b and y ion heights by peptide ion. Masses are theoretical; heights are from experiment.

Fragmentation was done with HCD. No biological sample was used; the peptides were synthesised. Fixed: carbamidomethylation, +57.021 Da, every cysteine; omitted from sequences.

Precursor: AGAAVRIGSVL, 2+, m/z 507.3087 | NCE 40
129.066(942) <b(2)>
132.102(884) <y(1)>
200.103(999) <b(3)>
231.170(206) <y(2)>
263.658(18) <b(6)++>
271.140(316) <b(4)>
318.202(11) <y(3)>
348.711(14) <b(8)++>
370.208(96) <b(5)>
375.224(10) <y(4)>
488.308(26) <y(5)>
526.310(427) <b(6)>
639.394(50) <b(7)>
644.409(539) <y(6)>
696.415(148) <b(8)>
743.477(787) <y(7)>
783.447(924) <b(9)>
814.515(816) <y(8)>
882.516(135) <b(10)>
885.552(287) <y(9)>
942.573(326) <y(10)>

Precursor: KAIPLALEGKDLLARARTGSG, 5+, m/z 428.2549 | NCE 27
163.071(11) <y(2)>
313.223(293) <b(3)>
388.212(19) <y(8)++>
410.276(369) <b(4)>
434.581(121) <y(13)+++>
444.754(22) <y(9)++>
477.595(139) <y(14)+++>
501.296(137) <y(10)++>
515.290(371) <y(15)+++>
523.360(118) <b(5)>
538.969(999) <y(16)+++>
558.810(92) <y(11)++>
576.664(101) <y(17)+++>
594.397(44) <b(6)>
609.015(53) <y(18)+++>
622.857(36) <y(12)++>
651.368(431) <y(13)++>
715.889(400) <y(14)++>
772.431(61) <y(15)++>
807.950(35) <y(16)++>

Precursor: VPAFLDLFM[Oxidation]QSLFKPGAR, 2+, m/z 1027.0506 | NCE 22
175.119(101) <y(1)>
400.230(999) <y(4)>
415.234(80) <b(4)>
528.318(239) <b(5)>
528.325(239) <y(5)>
643.345(207) <b(6)>
675.394(86) <y(6)>
788.478(103) <y(7)>
827.439(107) <b(14)++>
875.510(127) <y(8)>
928.990(136) <y(16)++>
977.516(139) <y(17)++>
1003.568(91) <y(9)>
1150.604(102) <y(10)>
1297.672(142) <y(11)>
1378.708(96) <b(12)>
1410.756(166) <y(12)>
1525.776(133) <b(13)>
1525.783(133) <y(13)>
1653.871(226) <b(14)>

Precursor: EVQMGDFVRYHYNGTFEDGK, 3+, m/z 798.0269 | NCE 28
147.113(234) <y(1)>
204.134(465) <y(2)>
229.118(187) <b(2)>
319.161(147) <y(3)>
357.177(380) <b(3)>
753.341(67) <y(7)>
793.373(68) <y(13)++>
866.908(357) <y(14)++>
867.384(463) <y(8)>
924.421(164) <y(15)++>
952.932(999) <y(16)++>
972.939(57) <b(16)++>
1018.452(843) <y(17)++>
1082.481(405) <y(18)++>
1094.973(145) <b(18)++>

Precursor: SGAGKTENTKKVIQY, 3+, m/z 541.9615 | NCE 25
145.061(500) <b(2)>
182.081(999) <y(1)>
216.098(236) <b(3)>
273.119(52) <b(4)>
310.140(259) <y(2)>
316.156(22) <b(7)++>
373.177(52) <b(8)++>
401.214(41) <b(5)>
423.224(66) <y(3)>
423.701(35) <b(9)++>
440.269(63) <y(7)++>
487.749(33) <b(10)++>
497.290(205) <y(8)++>
522.292(31) <y(4)>
551.796(118) <b(11)++>
561.811(25) <y(9)++>
601.330(241) <b(12)++>
612.335(193) <y(10)++>
631.305(110) <b(7)>
650.387(144) <y(5)>
657.872(704) <b(13)++>
676.383(73) <y(11)++>
704.893(470) <y(12)++>
721.902(972) <b(14)++>
740.412(278) <y(13)++>
745.348(52) <b(8)>
768.923(113) <y(14)++>
778.482(46) <y(6)>
846.395(37) <b(9)>

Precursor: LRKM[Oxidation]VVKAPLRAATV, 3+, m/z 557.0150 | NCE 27
118.086(88) <y(1)>
219.134(140) <y(2)>
273.165(571) <b(4)++>
322.699(84) <b(5)++>
364.227(297) <y(7)++>
372.233(253) <b(6)++>
399.745(122) <y(8)++>
436.281(734) <b(7)++>
463.793(204) <y(9)++>
471.799(840) <b(8)++>
725.956(127) <b(13)++>
727.446(999) <y(7)>
743.460(169) <b(6)>
776.479(108) <b(14)++>
798.483(481) <y(8)>
926.578(286) <y(9)>
942.592(86) <b(8)>

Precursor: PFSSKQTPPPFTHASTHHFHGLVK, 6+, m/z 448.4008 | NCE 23
147.113(108) <y(1)>
245.128(165) <b(2)>
246.181(74) <y(2)>
279.829(127) <y(7)+++>
332.160(71) <b(3)>
338.177(59) <b(6)++>
350.711(63) <y(6)++>
388.701(339) <b(7)++>
411.888(50) <y(11)+++>
416.287(70) <y(4)>
419.240(217) <y(7)++>
437.227(332) <b(8)++>
457.574(305) <y(12)+++>
485.753(127) <b(9)++>
491.257(260) <y(13)+++>
534.280(70) <b(10)++>
540.279(174) <y(14)+++>
547.287(165) <b(5)>
553.346(57) <y(5)>
571.286(65) <b(16)+++>
572.630(999) <y(15)+++>
581.809(99) <y(10)++>
604.981(680) <y(16)+++>
607.814(68) <b(11)++>
617.328(185) <y(11)++>
637.332(247) <y(17)+++>
700.414(51) <y(6)>
736.381(125) <y(13)++>

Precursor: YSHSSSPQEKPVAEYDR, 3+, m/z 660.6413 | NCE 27
175.119(97) <y(1)>
251.103(36) <b(2)>
388.162(120) <b(3)>
425.209(224) <y(7)++>
453.209(64) <y(3)>
475.194(95) <b(4)>
489.256(99) <y(8)++>
562.226(48) <b(5)>
566.257(43) <b(10)++>
614.783(28) <b(11)++>
649.258(52) <b(6)>
653.289(196) <y(5)>
666.333(134) <y(11)++>
709.849(53) <y(12)++>
752.357(74) <y(6)>
753.365(145) <y(13)++>
796.881(614) <y(14)++>
849.410(999) <y(7)>
865.411(116) <y(15)++>
874.369(123) <b(8)>
908.927(48) <y(16)++>
977.505(62) <y(8)>
1003.412(226) <b(9)>
1106.548(34) <y(9)>
1131.506(53) <b(10)>

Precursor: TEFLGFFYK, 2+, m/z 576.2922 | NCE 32
147.113(95) <y(1)>
231.098(999) <b(2)>
310.176(280) <y(2)>
378.166(183) <b(3)>
387.713(7) <y(6)++>
457.245(252) <y(3)>
461.247(4) <y(7)++>
491.250(5) <b(4)>
548.271(10) <b(5)>
604.313(84) <y(4)>
661.334(579) <y(5)>
695.340(3) <b(6)>
774.419(344) <y(6)>
921.487(631) <y(7)>
1050.530(39) <y(8)>

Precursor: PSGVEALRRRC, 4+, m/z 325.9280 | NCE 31
179.048(68) <y(1)>
185.092(143) <b(2)>
242.114(155) <b(3)>
246.129(100) <y(3)++>
277.829(281) <y(6)+++>
335.150(162) <y(2)>
353.866(370) <y(8)+++>
372.873(708) <y(9)+++>
401.884(999) <y(10)+++>
416.240(179) <y(6)++>
480.761(468) <y(7)++>
530.296(258) <y(8)++>
558.806(440) <y(9)++>

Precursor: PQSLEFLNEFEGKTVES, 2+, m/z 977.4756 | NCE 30
226.119(999) <b(2)>
235.092(71) <y(2)>
313.151(574) <b(3)>
426.235(183) <b(4)>
435.209(25) <y(4)>
555.277(347) <b(5)>
563.304(137) <y(5)>
620.325(273) <y(6)>
702.346(218) <b(6)>
749.368(112) <y(7)>
810.899(45) <b(14)++>
815.430(95) <b(7)>
860.433(29) <b(15)++>
896.436(135) <y(8)>
924.954(15) <b(16)++>
929.473(86) <b(8)>
1025.479(55) <y(9)>
1058.515(95) <b(9)>
1139.521(122) <y(10)>
1205.584(33) <b(10)>
1252.606(101) <y(11)>
1334.626(54) <b(11)>
1391.648(35) <b(12)>
1399.674(89) <y(12)>
1528.717(72) <y(13)>
1620.790(17) <b(14)>
1641.801(25) <y(14)>
1728.833(74) <y(15)>

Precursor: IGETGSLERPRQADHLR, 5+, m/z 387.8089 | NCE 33
171.113(78) <b(2)>
175.119(320) <y(1)>
288.203(72) <y(2)>
370.196(50) <y(6)++>
383.551(85) <y(9)+++>
425.262(281) <y(3)>
464.260(68) <y(11)+++>
493.271(113) <y(12)+++>
496.773(119) <y(8)++>
512.278(725) <y(13)+++>
540.289(218) <y(4)>
545.961(999) <y(14)+++>

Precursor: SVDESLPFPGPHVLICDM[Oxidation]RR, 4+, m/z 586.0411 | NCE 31
175.119(76) <y(1)>
187.108(275) <b(2)>
239.631(48) <y(3)++>
302.135(117) <b(3)>
431.177(22) <b(4)>
438.225(20) <y(10)+++>
457.232(10) <y(11)+++>
478.255(42) <y(3)>
489.583(396) <y(12)+++>
490.244(156) <y(7)++>
518.209(8) <b(5)>
538.606(42) <y(13)+++>
539.778(19) <y(8)++>
570.957(87) <y(14)+++>
608.652(27) <y(15)+++>
656.834(65) <y(10)++>
685.345(84) <y(11)++>
733.871(999) <y(12)++>
807.406(124) <y(13)++>
855.932(819) <y(14)++>
912.474(23) <y(15)++>
955.990(34) <y(16)++>